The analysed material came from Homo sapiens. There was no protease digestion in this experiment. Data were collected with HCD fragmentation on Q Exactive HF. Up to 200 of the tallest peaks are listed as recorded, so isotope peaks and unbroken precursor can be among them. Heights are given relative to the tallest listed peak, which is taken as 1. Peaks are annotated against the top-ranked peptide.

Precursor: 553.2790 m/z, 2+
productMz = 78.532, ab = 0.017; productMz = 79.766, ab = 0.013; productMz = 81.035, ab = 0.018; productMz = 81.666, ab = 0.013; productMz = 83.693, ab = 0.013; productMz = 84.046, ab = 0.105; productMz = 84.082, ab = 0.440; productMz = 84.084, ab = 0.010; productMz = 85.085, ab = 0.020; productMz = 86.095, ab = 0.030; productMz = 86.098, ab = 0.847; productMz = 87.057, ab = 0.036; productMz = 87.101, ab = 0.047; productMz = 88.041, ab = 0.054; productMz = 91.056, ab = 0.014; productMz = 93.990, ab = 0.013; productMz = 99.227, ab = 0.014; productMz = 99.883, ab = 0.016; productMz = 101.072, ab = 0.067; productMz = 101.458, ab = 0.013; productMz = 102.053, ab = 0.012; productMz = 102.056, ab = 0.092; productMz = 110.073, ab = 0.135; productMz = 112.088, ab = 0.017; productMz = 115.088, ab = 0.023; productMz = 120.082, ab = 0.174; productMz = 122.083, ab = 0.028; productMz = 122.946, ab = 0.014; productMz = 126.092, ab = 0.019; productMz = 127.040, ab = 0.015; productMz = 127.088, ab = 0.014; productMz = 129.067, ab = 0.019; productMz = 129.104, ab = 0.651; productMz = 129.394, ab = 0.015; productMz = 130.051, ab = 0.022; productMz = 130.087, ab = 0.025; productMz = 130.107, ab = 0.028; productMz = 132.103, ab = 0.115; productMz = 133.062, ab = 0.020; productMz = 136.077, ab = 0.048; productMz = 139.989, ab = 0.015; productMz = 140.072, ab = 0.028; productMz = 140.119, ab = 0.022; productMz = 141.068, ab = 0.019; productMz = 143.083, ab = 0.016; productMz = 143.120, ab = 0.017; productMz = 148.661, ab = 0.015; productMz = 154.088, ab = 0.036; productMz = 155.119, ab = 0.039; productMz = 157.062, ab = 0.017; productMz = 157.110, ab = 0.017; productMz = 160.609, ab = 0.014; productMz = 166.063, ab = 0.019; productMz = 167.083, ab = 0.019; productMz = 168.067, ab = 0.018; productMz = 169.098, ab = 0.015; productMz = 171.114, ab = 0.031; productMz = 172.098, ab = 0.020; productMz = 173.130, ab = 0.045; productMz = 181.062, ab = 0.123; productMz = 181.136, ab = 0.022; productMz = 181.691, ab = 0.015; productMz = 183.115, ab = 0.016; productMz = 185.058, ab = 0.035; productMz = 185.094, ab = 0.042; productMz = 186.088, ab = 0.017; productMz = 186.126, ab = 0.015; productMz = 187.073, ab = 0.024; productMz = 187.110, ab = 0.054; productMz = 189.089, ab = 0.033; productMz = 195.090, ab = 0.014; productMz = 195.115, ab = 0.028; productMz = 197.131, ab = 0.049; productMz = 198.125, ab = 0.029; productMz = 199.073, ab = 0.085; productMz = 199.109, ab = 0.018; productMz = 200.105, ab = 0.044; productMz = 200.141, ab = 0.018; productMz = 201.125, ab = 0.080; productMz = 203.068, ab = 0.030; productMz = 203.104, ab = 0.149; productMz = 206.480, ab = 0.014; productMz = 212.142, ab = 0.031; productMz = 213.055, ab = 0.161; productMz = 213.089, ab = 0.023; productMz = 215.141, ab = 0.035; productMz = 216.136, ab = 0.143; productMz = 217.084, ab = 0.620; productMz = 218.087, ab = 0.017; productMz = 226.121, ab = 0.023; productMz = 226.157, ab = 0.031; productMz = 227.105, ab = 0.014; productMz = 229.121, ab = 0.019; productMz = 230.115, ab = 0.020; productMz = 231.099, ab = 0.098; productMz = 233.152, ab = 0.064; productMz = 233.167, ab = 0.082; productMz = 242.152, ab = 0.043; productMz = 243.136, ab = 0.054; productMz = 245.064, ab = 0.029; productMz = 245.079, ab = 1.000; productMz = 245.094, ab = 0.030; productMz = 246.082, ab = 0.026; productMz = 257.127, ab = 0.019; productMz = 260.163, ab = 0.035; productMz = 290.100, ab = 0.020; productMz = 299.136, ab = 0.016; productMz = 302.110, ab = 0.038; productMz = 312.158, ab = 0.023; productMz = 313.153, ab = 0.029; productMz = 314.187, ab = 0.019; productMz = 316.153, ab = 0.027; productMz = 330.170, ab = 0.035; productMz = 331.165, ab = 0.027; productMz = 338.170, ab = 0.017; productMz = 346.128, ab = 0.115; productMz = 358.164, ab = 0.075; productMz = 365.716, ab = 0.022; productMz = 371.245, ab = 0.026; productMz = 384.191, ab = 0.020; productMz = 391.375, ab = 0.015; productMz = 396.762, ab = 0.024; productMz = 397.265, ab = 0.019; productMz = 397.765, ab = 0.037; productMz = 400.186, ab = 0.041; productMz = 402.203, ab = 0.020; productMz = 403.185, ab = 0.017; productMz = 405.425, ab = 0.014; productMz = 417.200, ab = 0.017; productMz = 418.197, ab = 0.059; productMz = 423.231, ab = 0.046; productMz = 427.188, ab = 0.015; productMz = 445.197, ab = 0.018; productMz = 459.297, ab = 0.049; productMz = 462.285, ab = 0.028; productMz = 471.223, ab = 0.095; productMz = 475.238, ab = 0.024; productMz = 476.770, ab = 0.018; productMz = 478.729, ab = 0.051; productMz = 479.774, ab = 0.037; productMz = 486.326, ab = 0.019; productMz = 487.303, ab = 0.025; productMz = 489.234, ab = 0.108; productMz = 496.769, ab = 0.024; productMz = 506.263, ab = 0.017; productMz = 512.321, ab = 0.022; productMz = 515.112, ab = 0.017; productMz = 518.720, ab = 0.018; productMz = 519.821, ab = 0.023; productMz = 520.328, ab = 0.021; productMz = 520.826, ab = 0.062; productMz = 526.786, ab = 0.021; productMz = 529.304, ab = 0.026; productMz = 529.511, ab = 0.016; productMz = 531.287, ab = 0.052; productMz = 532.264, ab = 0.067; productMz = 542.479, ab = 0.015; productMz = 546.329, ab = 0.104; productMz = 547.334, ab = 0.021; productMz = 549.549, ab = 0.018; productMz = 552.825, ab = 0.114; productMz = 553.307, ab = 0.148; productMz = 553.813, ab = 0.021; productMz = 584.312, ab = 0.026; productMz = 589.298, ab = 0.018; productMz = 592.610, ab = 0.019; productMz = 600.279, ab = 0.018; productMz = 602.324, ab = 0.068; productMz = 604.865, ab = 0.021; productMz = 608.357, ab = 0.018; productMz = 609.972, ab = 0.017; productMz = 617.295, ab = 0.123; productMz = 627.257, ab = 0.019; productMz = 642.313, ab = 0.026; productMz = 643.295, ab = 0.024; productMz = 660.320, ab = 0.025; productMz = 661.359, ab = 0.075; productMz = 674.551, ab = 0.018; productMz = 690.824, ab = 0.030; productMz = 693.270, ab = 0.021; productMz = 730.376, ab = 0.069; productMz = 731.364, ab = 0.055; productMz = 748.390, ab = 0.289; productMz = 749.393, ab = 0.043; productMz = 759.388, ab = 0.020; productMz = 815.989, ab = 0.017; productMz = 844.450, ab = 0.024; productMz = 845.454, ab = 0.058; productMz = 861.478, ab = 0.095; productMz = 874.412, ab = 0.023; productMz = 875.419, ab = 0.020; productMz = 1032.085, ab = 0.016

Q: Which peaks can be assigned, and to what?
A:
| m/z | ion |
|---|---|
| 132.103 | y1 +L |
| 260.163 | y2 +Q |
| 459.297 | y4 +KA |
| 546.329 | y5 +S |
| 661.359 | y6 +D |
| 748.390 | y7 +S |
| 861.478 | y8 +I |
| 245.079 | b2 +DE |
| 358.164 | b3 +I |
| 445.197 | b4 +S |
| 242.152 | y2-H2O |
| 243.136 | y2-NH3 |
| 529.304 | y5-NH3 |
| 730.376 | y7-H2O |
| 731.364 | y7-NH3 |
| 844.450 | y8-NH3 |
| 427.188 | b4-H2O |
| 478.729 | b9-H2O++ |
| 88.041 | a1 |
| 217.084 | a2 |
| 330.170 | a3 |
| 417.200 | a4 |
| 173.130 | int(IS-CO) |
| 183.115 | int(IS-H2O) |
| 185.058 | int(SD-H2O) |
| 198.125 | int(SK-H2O) |
| 200.105 | int(AQ) |
| 200.141 | int(KA) |
| 201.125 | int(IS) |
| 203.068 | int(SD) |
| 216.136 | int(SK) |
| 290.100 | int(SDS) |
| 313.153 | int(DSK-H2O) |
| 316.153 | int(ISD) |
| 331.165 | int(DSK) |
| 402.203 | int(DSKA) |
| 403.185 | int(ISDS) |
| 418.197 | int(SDSK) |
| 84.046 | E-H2O immonium |
| 84.082 | K-NH3 immonium |
| 86.098 | L/I immonium |
| 101.072 | Q immonium |
| 102.056 | E immonium |
| 85.085 | K-NH3 immonium M+1 |
| 87.101 | L/I immonium M+1 |
| 218.087 | a2 M+1 |
| 246.082 | b2 M+1 |
| 547.334 | y5 M+1 |
| 749.393 | y7 M+1 |

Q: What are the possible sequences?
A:
#1 DEISDSKAQL [confident, 99%]

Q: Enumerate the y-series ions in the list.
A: y1, y2, y4, y5, y6, y7 and y8.

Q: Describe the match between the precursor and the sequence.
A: The theoretical m/z is 553.2722, which gives an error of +12.3 ppm.

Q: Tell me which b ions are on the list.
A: b2, b3 and b4.

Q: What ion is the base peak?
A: Assignment for m/z 245.079: b2, i.e. the first 2 residues (DE), charge 1+.